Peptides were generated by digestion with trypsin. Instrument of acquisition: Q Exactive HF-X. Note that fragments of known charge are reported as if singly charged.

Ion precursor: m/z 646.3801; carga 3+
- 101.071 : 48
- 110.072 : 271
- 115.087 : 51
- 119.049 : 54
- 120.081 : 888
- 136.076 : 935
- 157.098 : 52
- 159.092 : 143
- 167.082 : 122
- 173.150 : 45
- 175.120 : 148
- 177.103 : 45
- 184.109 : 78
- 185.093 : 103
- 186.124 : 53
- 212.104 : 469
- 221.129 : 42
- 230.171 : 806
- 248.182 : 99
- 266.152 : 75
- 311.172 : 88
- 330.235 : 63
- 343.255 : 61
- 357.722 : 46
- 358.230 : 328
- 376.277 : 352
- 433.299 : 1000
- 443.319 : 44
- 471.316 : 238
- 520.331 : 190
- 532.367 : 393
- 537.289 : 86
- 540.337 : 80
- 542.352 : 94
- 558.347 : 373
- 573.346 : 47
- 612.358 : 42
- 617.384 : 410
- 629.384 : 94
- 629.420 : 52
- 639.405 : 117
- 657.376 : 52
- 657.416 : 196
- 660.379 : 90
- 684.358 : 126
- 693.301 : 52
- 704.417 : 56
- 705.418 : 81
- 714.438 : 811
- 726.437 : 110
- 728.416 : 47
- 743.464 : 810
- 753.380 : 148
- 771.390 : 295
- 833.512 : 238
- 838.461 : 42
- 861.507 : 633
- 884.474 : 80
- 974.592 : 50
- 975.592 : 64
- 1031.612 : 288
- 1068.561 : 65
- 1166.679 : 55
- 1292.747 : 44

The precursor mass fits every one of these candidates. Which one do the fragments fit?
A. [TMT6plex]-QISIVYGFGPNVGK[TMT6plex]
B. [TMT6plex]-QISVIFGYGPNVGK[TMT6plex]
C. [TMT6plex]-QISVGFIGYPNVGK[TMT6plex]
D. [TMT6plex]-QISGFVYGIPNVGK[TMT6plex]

Which one? C, [TMT6plex]-QISVGFIGYPNVGK[TMT6plex]. Matched b and y ions stand at 7 for A, 9 for B, 13 for C and 8 for D.

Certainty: very strong
Peak identities: 101.07 Q immonium, 120.08 F immonium, 136.08 Y immonium, 157.10 internal VG, 184.11 internal PN-CO, 212.10 internal PN, 230.17 whole tag, 311.17 internal PNV, 330.24 a1+, 358.23 b1+, 376.28 y1+, 433.30 y2+, 443.32 a2+, 471.32 b2+, 532.37 y3+, 540.34 b3-H2O+, 558.35 b3+, 612.36 y9++, 629.38 y4-NH3+, 629.42 a4+, 639.41 b4-H2O+, 657.42 b4+, 714.44 b5+, 726.44 y5-NH3+, 743.46 y5+, 833.51 a6+, 861.51 b6+, 974.59 b7+, 1031.61 b8+